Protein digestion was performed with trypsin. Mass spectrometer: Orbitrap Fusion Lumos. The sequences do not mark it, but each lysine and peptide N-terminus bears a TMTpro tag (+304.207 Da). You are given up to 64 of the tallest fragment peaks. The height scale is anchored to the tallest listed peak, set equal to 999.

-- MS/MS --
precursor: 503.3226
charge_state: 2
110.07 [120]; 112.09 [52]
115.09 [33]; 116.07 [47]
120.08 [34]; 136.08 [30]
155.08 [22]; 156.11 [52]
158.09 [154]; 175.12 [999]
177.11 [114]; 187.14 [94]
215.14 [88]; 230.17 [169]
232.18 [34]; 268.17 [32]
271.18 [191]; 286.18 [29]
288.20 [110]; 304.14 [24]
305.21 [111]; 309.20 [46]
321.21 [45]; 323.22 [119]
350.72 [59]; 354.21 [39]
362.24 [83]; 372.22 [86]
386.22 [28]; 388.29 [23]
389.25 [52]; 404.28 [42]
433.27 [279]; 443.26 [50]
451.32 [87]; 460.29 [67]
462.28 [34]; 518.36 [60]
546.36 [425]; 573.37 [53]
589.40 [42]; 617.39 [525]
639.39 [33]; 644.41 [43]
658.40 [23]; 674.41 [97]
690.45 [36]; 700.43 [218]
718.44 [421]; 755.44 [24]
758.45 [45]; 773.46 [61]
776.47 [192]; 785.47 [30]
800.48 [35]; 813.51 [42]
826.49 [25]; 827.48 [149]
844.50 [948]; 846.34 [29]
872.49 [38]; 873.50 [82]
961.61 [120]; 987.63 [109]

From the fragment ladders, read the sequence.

Taking the precursor at m/z 503.3226 with its charge of 2+, we get a neutral mass of 1004.631 Da.

y-ion series, C-terminus onward, starting at 19.018 (water plus a proton):
y1 175.12: +156.10 = R
y2 288.20: +113.08 = L/I
y3 389.25: +101.05 = T
y4 460.29: +71.04 = A
y5 573.37: +113.08 = L/I
y6 644.41: +71.04 = A
Interval from the last y ion to the full peptide (MH+): 361.23 = G with the terminal +304.21

From the N-terminus, the b series, with one proton (1.007) as its origin:
b1 362.24: +361.23 = G with the terminal +304.21
b2 433.27: +71.03 = A
b3 546.36: +113.09 = L/I
b4 617.39: +71.03 = A
b5 718.44: +101.05 = T
What is left from the last b ion to MH+ less water: 269.19 = maybe L/I + R; order not shown

This spectrum was matched to GALATLR, which has a computed mass of 1004.630 Da. The ladders do not distinguish L from I.

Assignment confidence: very strong, 99%
Peak annotations:
175.12: y1
288.20: y2
389.25: y3
460.29: y4
573.37: y5
644.41: y6
362.24: b1
433.27: b2
546.36: b3
617.39: b4
718.44: b5
158.09: y1-17
271.18: y2-17
372.22: y3-17
443.26: y4-17
700.43: b5-18
813.51: b6-18
518.36: a3
589.40: a4
690.45: a5
187.14: internal TL-28
215.14: internal TL
268.17: internal LAT-18
286.18: internal LAT
112.09: immonium R-17
305.21: cleaved tag